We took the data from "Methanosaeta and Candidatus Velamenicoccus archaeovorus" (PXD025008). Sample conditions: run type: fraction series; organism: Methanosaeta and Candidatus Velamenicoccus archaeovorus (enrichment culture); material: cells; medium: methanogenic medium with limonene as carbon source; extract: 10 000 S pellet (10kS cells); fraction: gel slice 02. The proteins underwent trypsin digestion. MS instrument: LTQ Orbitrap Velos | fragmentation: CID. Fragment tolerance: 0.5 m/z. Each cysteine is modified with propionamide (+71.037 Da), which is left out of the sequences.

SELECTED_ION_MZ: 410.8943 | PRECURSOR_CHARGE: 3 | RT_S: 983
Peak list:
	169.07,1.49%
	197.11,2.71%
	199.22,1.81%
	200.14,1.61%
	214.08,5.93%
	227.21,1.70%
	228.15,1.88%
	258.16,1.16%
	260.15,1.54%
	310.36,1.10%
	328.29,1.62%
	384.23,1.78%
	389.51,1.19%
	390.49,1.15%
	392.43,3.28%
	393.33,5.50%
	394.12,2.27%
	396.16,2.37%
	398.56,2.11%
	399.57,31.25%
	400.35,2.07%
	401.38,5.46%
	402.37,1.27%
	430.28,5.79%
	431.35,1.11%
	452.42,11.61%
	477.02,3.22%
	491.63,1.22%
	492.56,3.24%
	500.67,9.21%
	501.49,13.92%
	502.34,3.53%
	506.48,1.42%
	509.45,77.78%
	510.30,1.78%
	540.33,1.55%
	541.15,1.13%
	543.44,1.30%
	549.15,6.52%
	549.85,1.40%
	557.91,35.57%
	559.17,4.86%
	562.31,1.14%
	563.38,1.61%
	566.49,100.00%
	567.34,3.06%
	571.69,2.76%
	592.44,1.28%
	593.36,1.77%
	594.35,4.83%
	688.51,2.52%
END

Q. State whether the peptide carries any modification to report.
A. Nope.

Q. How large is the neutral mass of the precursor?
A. Neutral mass = 3 × (m/z − 1.00728) = 1229.661 Da.

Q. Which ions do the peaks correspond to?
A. 197.11 -> b2-NH3; 214.08 -> b2; 401.38 -> b7++; 430.28 -> y4; 431.35 -> y4 isotope; 452.42 -> y8++; 500.67 -> y9-H2O++ or y9-NH3++; 509.45 -> y9++; 566.49 -> y10++; 688.51 -> y6

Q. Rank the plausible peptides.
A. VNNSKEEGLLK
Match probability: 0.99
Lower-ranked matches: n/a

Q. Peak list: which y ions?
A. y4, y6, y8, y9 and y10.

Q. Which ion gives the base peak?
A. The peak at m/z 566.49 comes from y10++, that is, the last 10 residues (NNSKEEGLLK), charge 2+.

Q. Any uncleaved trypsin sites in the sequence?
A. 1, namely after K5.

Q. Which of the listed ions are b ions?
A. b2 and b7.